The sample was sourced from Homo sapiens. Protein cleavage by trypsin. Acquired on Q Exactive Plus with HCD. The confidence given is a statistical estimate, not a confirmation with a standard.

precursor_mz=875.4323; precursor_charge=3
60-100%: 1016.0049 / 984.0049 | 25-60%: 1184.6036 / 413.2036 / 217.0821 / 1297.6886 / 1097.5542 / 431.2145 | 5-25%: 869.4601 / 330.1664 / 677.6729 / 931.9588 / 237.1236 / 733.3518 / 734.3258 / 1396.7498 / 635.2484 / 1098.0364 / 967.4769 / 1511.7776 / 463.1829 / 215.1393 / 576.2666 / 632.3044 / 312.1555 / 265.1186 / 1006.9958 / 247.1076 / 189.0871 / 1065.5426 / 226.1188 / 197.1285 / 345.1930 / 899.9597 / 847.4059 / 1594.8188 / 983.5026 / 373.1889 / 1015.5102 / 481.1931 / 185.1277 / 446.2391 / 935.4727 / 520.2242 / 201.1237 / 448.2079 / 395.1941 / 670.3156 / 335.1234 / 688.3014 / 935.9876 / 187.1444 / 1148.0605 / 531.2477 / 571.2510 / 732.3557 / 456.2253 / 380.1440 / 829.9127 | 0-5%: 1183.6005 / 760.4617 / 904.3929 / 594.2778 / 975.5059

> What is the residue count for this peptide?
Peptide length = 23 residues.

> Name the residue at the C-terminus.
R, that is, arginine.

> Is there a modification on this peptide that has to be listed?
Yes, it is modified: oxidation on M10, a heavy SILAC label on K17 and a heavy SILAC label on R23.

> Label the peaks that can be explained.
185.1277	y1 +R(+10)
446.2391	y3 +NF
632.3044	y5 +GE
733.3518	y6 +T
869.4601	y7 +K(+8)
1184.6036	y10 +SID
1297.6886	y11 +I
1396.7498	y12 +V
1511.7776	y13 +D
829.9127	y14^2+ +M(ox)
931.9588	y16^2+ +GF
967.4769	y17^2+ +A
1016.0049	y18^2+ +P
1148.0605	y20^2+ +TY
217.0821	b2 +TD
330.1664	b3 +I
431.2145	b4 +T
594.2778	b5 +Y
1594.8188	y14-CH4SO
899.9597	y16-CH4SO^2+
935.4727	y17-CH4SO^2+
984.0049	y18-CH4SO^2+
1006.9958	y18-H2O^2+
312.1555	b3-H2O
413.2036	b4-H2O
576.2666	b5-H2O
189.0871	a2
187.1444	IT-CO internal
197.1285	IT-H2O internal
201.1237	IS internal
215.1393	IT internal
226.1188	PAG internal
237.1236	TY-CO internal
247.1076	TY-H2O internal
265.1186	TY internal
373.1889	PAGF internal
520.2242	PAGFM(ox) internal
635.2484	PAGFM(ox)D internal

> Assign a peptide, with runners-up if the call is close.
TDITYPAGFM(ox)DVISIDK(+8)TGENFR(+10) [0.99]

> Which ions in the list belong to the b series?
b2, b3, b4 and b5.

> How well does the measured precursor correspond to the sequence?
Against the calculated m/z of 875.4271, the error is +5.9 ppm.

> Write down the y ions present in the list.
y1, y3, y5, y6, y7, y10, y11, y12, y13, y14, y16, y17, y18 and y20.